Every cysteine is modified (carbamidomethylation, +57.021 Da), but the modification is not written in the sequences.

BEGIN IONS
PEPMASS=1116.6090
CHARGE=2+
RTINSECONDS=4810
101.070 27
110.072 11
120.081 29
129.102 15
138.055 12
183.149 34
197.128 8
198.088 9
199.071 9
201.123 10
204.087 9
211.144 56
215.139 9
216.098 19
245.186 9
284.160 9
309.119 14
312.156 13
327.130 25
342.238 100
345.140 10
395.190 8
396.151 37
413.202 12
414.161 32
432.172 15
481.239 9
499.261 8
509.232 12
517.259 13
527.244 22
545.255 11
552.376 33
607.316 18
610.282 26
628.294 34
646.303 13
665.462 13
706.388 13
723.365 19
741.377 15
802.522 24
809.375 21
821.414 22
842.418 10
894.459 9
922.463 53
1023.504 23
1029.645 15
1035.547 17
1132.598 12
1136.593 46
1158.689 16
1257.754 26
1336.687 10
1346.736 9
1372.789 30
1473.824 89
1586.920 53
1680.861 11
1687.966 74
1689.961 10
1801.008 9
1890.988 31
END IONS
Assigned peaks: 245.186: y2 | 342.238: y3 | 552.376: y5 | 665.462: y6 | 802.522: y7 | 1029.645: y9 | 1158.689: y10 | 1257.754: y11 | 1372.789: y12 | 1473.824: y13 | 1586.920: y14 | 1687.966: y15 | 345.140: b3 | 432.172: b4 | 545.255: b5 | 646.303: b6 | 1680.861: b15 | 1890.988: b17 | 199.071: b2-H2O | 327.130: b3-H2O | 414.161: b4-H2O | 527.244: b5-H2O | 628.294: b6-H2O | 741.377: b7-H2O | 842.418: b8-H2O | 517.259: a5 | 183.149: internal LP-CO | 197.128: internal LT-H2O | 198.088: internal SQ-H2O | 201.123: internal SL | 211.144: internal LP | 215.139: internal LT | 216.098: internal SQ | 101.070: imm Q | 110.072: imm H
Suggested sequence: ESQSLTLTDVENLHLPLPLL
Probability: 99%
Lower-ranked matches: none
Mods: none
Chemical formula: C100H166N24O33
Error: -0.7 ppm
Intensity explained: 65%
Bond coverage: 14 of 19
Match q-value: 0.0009
Species: Bos taurus
Residues the ladder does not order: E1-Q3, N12-L13, P16-L17

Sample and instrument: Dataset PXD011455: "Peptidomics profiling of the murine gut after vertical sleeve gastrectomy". Sample from Mus musculus. Tissue homogenised in 6M guanidine HCl, proteins precipitated with 80% acetonitrile, HLB micro-elution SPE, reduction and alkylation; nano and normal flow LC-MS/MS on Ultimate 3000 with Q Exactive Plus, data-dependent acquisition, intact peptide search. The sample: extract: 80% acetonitrile supernatant, HLB solid phase extraction, reduced and alkylated peptides. Enzyme field: none; sample not digested.